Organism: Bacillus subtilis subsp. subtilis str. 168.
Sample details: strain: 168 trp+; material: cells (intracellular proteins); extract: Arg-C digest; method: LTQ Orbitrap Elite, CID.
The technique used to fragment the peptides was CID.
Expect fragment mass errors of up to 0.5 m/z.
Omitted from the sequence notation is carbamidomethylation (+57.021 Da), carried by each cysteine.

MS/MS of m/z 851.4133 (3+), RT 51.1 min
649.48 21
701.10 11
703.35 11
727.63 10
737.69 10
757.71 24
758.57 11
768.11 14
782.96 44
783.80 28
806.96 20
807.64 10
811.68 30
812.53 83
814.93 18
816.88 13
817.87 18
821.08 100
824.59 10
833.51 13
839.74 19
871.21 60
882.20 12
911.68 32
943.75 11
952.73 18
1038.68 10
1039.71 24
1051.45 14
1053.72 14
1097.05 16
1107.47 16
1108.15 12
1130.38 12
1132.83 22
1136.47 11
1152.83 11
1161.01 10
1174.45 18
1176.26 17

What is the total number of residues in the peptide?
A total of 22 residues.

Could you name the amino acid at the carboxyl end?
Lysine (K)

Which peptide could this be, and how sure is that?
NSSASYEEAVKYALQVYPEEFK - 99%

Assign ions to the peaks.
y5 at 649.48, y6 at 812.53, y7 at 911.68, y8 at 1039.71, y9 at 1152.83, y13^2+ at 807.64, y17^2+ at 1053.72, y19^2+ at 1132.83, y20^2+ at 1176.26, b10 at 1038.68, b13^2+ at 701.10, b14^2+ at 757.71, b16^2+ at 871.21, b17^2+ at 952.73, b20^2+ at 1130.38

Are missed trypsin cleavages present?
n = 1; after K11.

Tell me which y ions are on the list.
y5, y6, y7, y8, y9, y13, y17, y19 and y20.